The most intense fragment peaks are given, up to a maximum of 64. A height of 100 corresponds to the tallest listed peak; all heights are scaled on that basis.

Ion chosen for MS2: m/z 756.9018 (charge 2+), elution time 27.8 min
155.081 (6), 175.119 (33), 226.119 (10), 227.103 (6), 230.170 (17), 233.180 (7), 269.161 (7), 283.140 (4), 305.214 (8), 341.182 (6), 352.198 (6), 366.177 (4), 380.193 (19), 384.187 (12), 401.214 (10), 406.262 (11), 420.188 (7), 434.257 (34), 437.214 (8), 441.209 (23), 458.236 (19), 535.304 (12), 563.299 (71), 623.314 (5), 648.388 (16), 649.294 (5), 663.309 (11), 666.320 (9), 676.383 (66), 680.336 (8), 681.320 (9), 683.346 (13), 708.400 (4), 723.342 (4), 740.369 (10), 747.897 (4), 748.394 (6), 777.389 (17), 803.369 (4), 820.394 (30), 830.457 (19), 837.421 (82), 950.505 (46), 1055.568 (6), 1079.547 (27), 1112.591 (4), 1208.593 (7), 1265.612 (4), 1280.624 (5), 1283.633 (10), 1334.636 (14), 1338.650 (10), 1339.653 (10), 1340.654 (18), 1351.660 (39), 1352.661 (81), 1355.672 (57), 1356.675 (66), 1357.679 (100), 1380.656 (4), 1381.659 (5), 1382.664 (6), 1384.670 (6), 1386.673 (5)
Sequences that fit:
1. (+304.21)-EELPGPQGPER 99%
Chemical formula: C59[13C]7H106N16[15N]2O22; Error: -0.9 ppm; Intensity explained: 53%; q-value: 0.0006; Precursor neutral mass: 1511.789 Da; Residues whose order the peaks leave open: P6-Q7, P9-E10
Annotated peaks:
175.119  y1
401.214  y3
458.236  y4
683.346  y6
740.369  y7
837.421  y8
950.505  y9
1079.547  y10
434.257  b1
563.299  b2
676.383  b3
830.457  b5
1055.568  b7
1112.591  b8
384.187  y3-NH3
441.209  y4-NH3
666.320  y6-NH3
723.342  y7-NH3
820.394  y8-NH3
406.262  a1
535.304  a2
648.388  a3
747.897  p-H2O++
748.394  p-NH3++
155.081  internal-PG
226.119  internal-PQ
227.103  internal-PE
283.140  internal-GPQ
380.193  internal-PGPQ
437.214  internal-PGPQG
305.214  whole tag

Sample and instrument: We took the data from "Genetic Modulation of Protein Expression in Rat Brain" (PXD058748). Species sampled: Rattus norvegicus. Sample conditions: material: whole brain. The proteins were cleaved with trypsin. Mass spectrometer Orbitrap Fusion, fragmentation HCD.